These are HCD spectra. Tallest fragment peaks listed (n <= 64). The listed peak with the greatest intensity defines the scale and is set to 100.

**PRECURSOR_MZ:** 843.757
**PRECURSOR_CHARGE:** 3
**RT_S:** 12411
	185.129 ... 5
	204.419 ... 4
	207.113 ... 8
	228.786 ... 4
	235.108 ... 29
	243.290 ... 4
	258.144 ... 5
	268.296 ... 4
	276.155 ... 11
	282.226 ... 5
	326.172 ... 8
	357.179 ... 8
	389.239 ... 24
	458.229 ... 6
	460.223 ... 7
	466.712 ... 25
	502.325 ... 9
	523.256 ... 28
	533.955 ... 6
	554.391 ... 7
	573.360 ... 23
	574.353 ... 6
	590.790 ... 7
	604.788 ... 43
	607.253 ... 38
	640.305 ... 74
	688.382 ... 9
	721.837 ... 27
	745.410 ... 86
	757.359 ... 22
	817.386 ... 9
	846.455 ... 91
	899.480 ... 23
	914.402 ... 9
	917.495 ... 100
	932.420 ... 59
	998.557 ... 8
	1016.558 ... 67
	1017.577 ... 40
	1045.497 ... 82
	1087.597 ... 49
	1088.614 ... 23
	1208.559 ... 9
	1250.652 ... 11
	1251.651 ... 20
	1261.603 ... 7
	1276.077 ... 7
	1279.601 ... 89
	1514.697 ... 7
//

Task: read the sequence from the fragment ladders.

Precursor m/z 843.757 at 3+ works out to 2528.249 Da neutral mass.

y ladder (C-terminus first), start = water + proton (19.018):
y2 276.155: +257.137 = possibly E + K, or R + T (order not shown)
y3 389.239: +113.084 = L/I
y4 502.325: +113.086 = L/I
y5 573.360: +71.035 = A
y6 688.382: +115.022 = D
y7 745.410: +57.028 = G
y8 846.455: +101.045 = T
y9 917.495: +71.040 = A
y10 1016.558: +99.063 = V
y11 1087.597: +71.039 = A
y12 1250.652: +163.055 = Y
Spacing between the final y ion and MH+: 1278.60 = residues not identified by this step

The b-ion series, read from the N-terminus, with a start of 1.007 (one proton):
b ion 460.223: +459.216 = residues not identified by this step
b ion 607.253: +147.030 = M(+15.99)
b ion 817.386: +210.133 = possibly L/I + P (order not shown)
b ion 932.420: +115.034 = D
b ion 1045.497: +113.077 = L/I
b ion 1208.559: +163.062 = Y
b ion 1279.601: +71.042 = A

These singly charged ions give only part of the sequence: [459.216 Da]M(ox)[210.133 Da]DLYAYAVATGDALL[257.137 Da]. Any L could be I.

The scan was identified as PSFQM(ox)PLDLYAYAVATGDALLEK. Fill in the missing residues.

PSFQ weighs 459.212, for the gap of 459.216.
PL weighs 210.137, for the gap of 210.133.
EK weighs 257.138, for the gap of 257.137.
Calculated mass 2528.251 Da; observed 2528.249 Da.

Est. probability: 99%
Fragment assignments:
185.13 AL internal
207.11 SF-CO internal
235.11 SF internal
258.14 y2-H2O+
276.16 y2+
326.17 PLD internal
357.18 GDAL internal
389.24 y3+
460.22 b4+
502.33 y4+
573.36 y5+
607.25 b5+
640.31 b6-CH4SO+
688.38 y6+
745.41 y7+
817.39 b7+
846.46 y8+
899.48 y9-H2O+
914.40 b8-H2O+
917.50 y9+
932.42 b8+
998.56 y10-H2O+
1016.56 y10+
1045.50 b9+
1087.60 y11+
1208.56 b10+
1250.65 y12+
1261.60 b11-H2O+
1279.60 b11+